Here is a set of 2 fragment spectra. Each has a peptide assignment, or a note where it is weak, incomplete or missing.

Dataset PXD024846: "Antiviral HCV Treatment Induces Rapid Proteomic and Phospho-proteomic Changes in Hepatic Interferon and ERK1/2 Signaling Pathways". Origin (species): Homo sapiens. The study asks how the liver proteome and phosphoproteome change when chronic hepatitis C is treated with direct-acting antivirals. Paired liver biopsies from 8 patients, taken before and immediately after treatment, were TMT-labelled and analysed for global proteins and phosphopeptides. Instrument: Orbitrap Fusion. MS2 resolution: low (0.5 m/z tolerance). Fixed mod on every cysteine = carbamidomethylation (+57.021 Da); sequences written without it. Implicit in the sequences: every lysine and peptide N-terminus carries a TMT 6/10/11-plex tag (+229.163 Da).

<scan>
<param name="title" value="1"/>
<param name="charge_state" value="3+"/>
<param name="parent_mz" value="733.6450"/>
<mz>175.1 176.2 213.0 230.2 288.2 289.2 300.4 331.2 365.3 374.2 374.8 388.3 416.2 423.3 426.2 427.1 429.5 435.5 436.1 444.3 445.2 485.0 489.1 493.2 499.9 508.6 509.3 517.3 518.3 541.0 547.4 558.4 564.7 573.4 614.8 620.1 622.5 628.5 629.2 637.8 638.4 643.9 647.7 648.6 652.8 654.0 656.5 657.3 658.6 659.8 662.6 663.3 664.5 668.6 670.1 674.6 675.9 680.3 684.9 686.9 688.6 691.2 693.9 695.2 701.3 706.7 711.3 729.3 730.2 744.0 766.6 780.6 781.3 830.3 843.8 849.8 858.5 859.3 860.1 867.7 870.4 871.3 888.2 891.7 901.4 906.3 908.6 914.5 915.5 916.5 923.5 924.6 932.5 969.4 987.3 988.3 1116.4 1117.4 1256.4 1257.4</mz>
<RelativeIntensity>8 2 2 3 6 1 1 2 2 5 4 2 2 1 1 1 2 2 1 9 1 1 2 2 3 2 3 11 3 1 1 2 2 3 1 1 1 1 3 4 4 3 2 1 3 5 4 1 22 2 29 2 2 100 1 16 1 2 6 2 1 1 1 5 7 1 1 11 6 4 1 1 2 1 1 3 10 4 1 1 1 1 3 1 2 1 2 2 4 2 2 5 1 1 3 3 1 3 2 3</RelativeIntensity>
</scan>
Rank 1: TGEPDEEEGT[+79.9663]FRSS[+79.9663]IR
Certainty: weak, 50%
Also possible: TGEPDEEEGT[+79.9663]FRS[+79.9663]SIR [weak, 45%]
From protein: Phospholemman (FXYD1, O00168)
Species: Homo sapiens
Identified fragments for the leading candidate: b10-H2O 2+ at 668.6 | y10-H2O 2+ or y10-NH3 2+ at 662.6 | b3 at 517.3 | b5 at 729.3 | b6 at 858.5 | y4-H3PO4 at 444.3 | y1 at 175.1 | b5 13C at 730.2 | y2 at 288.2 | y6-H3PO4 2+ at 374.2 | b7 at 987.3 | b3 13C at 518.3 | b1 at 331.2 | b2 at 388.3 | y4-H3PO4 13C at 445.2

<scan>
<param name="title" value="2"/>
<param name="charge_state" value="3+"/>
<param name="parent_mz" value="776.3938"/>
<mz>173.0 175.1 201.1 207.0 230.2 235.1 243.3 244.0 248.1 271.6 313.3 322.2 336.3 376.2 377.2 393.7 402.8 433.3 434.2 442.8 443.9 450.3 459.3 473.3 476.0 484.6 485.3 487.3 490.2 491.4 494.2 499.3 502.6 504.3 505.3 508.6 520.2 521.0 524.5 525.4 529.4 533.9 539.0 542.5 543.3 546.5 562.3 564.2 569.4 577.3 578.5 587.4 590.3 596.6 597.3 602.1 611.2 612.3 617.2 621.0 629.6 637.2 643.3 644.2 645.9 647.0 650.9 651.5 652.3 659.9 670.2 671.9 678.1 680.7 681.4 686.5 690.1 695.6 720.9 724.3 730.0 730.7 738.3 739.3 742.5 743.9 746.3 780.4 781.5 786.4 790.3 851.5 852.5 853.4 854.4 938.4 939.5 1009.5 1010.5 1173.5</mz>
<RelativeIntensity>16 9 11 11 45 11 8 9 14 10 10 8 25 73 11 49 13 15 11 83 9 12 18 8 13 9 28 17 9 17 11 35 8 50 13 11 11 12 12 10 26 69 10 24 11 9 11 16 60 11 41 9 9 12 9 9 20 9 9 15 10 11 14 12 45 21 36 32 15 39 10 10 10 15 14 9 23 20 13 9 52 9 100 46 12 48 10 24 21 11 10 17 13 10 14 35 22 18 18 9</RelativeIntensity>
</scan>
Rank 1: RSS[+79.9663]EDLSAYASISFQK
Certainty: moderate, 75%
Also possible: RS[+79.9663]SEDLSAYASISFQK [very weak, 25%]
From protein: Insulin receptor substrate 1 (IRS1, P35568)
Species: Homo sapiens
Identified fragments for the leading candidate: y4 at 738.3 | b5 2+ at 442.8 | y1 at 376.2 | b8-H2O 2+ at 569.4 | b11-H2O 2+ at 730.0 | y2 at 504.3 | b5-H3PO4 2+ at 393.7 | parent-H3PO4 3+ at 743.9 | y4 13C at 739.3 | b8 2+ at 578.5 | b9 2+ at 659.9 | b9-H2O 2+ at 650.9 | y6 at 938.4 | b6 2+ at 499.3 | b8-H3PO4 2+ at 529.4 | b4-H3PO4 2+ at 336.3 | y6 13C at 939.5 | y7 at 1009.5 | y5 at 851.5 | y2-NH3 at 487.3 | y2 13C at 505.3 | b6-H3PO4 2+ at 450.3 | y1 13C at 377.2 | b5-H3PO4 or b12-H2O 2+ at 786.4 | b3-H3PO4 2+ at 271.6 | b12-H3PO4 2+ at 746.3 | b2 at 473.3